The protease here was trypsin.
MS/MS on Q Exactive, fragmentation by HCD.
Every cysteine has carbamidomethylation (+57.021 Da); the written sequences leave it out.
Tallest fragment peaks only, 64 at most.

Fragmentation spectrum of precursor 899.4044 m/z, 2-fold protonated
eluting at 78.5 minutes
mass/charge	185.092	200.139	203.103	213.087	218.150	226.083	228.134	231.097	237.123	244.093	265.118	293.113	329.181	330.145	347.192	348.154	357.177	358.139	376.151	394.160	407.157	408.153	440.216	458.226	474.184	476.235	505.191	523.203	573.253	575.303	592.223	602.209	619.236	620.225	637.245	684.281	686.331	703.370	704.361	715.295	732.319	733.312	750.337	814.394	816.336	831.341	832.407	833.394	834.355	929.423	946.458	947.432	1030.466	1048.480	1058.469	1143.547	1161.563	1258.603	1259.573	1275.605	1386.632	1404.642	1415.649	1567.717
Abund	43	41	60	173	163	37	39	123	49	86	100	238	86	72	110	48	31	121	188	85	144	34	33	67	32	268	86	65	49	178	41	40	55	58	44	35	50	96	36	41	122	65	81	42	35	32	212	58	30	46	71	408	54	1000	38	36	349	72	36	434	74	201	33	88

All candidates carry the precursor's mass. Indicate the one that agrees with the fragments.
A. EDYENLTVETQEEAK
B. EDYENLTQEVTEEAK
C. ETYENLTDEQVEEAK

Candidate C. A count of matched b and y ions gives 3 for A, 3 for B and 16 for C.

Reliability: 99%
Labelled peaks: 1048.480 y9, 1275.605 y11, 947.432 y8, 1161.563 y10, 476.235 y4, 293.113 internal YE, 832.407 y7, 1404.642 y12, 376.151 b3-H2O, 575.303 y5, 213.087 b2-H2O, 218.150 y2, 407.157 internal YEN, 231.097 b2, 732.319 b6-H2O, 347.192 y3, 265.118 internal TY, 1567.717 y13, 505.191 b4-H2O, 329.181 y3-H2O, 244.093 internal EN, 394.160 b3, 750.337 b6, 1386.632 y12-H2O, 458.226 y4-H2O, 523.203 b4, 203.103 a2, 620.225 b5-NH3, 619.236 b5-H2O, 1030.466 y9-H2O, 686.331 y6-NH3, 237.123 internal TY-CO, 929.423 y8-H2O, 637.245 b5, 814.394 y7-H2O, 200.139 y2-H2O, 228.134 internal NL, 226.083 internal EN-H2O, 1143.547 y10-H2O, 474.184 internal TDEQ, 357.177 internal ENL, 834.355 b7-NH3